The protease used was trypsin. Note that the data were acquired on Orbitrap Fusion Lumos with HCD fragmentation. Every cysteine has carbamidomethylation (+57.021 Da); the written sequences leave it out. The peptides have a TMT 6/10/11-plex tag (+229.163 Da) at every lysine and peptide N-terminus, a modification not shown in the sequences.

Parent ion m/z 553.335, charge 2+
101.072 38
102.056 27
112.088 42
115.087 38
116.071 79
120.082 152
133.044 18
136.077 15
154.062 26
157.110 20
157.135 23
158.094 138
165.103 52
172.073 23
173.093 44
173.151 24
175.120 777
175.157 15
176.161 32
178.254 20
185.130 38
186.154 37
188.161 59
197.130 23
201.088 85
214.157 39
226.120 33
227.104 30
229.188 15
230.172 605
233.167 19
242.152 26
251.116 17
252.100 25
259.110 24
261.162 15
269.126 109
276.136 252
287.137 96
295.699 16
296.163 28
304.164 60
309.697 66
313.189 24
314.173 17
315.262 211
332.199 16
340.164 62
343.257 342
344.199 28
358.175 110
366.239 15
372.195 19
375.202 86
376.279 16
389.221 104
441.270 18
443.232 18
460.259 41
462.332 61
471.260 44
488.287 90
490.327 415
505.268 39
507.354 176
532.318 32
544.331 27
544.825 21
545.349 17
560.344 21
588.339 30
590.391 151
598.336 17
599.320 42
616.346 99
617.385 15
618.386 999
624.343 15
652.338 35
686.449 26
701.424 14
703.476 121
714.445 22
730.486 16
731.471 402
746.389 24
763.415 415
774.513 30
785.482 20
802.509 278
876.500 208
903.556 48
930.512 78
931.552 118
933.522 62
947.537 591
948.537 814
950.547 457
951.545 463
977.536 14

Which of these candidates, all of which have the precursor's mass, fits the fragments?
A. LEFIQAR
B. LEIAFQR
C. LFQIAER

LFQIAER, choice C. Per candidate, the matched b and y ions number 4 for A, 4 for B and 12 for C.

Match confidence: confident
Identified fragments: 101.07 -> immonium Q; 102.06 -> immonium E; 112.09 -> immonium R-17; 120.08 -> immonium F; 157.11 -> y_1-18; 157.14 -> IA-28 internal; 158.09 -> y_1-17; 173.09 -> AE-28 internal; 175.12 -> y_1; 185.13 -> IA internal; 201.09 -> AE internal; 214.16 -> QI-28 internal; 230.17 -> tag ion; 242.15 -> QI internal; 276.14 -> FQ internal; 287.14 -> y_2-17; 296.16 -> IAE-18 internal; 304.16 -> y_2; 313.19 -> QIA internal; 314.17 -> IAE internal; 315.26 -> a_1; 343.26 -> b_1; 358.18 -> y_3-17; 375.20 -> y_3; 389.22 -> FQI internal; 460.26 -> FQIA internal; 462.33 -> a_2; 471.26 -> y_4-17; 488.29 -> y_4; 490.33 -> b_2; 544.33 -> precursor-18(2+); 544.83 -> precursor-17(2+); 590.39 -> a_3; 598.34 -> y_5-18; 599.32 -> y_5-17; 616.35 -> y_5; 618.39 -> b_3; 703.48 -> a_4; 714.45 -> b_4-17; 731.47 -> b_4; 746.39 -> y_6-17; 763.42 -> y_6; 774.51 -> a_5; 785.48 -> b_5-17; 802.51 -> b_5; 903.56 -> a_6; 931.55 -> b_6